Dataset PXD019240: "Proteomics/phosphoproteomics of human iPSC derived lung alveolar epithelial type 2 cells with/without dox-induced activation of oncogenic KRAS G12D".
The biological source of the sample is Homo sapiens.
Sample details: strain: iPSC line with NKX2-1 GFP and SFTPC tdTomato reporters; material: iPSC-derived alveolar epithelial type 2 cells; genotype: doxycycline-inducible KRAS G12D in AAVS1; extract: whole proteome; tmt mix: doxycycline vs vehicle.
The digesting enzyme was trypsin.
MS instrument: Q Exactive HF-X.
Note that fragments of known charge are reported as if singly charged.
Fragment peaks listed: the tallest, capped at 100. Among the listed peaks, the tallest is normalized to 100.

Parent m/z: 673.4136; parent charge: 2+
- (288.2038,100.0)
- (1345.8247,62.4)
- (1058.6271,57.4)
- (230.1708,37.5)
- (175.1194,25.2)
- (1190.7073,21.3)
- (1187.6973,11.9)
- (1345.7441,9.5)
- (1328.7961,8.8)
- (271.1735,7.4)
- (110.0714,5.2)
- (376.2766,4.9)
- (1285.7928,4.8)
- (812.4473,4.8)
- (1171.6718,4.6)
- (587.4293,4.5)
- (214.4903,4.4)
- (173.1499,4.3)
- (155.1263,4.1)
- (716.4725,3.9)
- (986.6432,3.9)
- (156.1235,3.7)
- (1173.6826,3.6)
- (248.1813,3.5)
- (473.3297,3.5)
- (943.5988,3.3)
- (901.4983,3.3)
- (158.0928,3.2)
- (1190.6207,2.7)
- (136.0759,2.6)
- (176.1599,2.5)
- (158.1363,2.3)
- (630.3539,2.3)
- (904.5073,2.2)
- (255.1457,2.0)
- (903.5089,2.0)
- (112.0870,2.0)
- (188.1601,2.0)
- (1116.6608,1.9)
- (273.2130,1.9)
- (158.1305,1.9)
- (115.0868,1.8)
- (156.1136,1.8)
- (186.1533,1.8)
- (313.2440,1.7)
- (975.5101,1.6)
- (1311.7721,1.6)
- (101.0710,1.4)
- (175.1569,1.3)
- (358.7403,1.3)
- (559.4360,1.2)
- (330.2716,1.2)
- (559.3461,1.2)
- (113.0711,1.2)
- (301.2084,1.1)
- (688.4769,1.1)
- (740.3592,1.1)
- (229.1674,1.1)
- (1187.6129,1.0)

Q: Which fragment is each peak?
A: y1 175.1194, y2 288.2038, y5 630.3539, b1 587.4293, b2 716.4725, b4 943.5988, b5 1058.6271, y1-NH3 158.0928, y2-NH3 271.1735, a1 559.4360, a2 688.4769, precursor 1345.8247, immonium R-NH3 112.0870, whole tag 230.1708

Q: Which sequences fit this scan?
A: {"[TMT6plex]-K[TMT6plex]ELNDIR": 0.95}

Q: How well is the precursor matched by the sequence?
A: A theoretical m/z of 673.4138 puts the error at -0.3 ppm.

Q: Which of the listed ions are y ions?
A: y1, y2 and y5.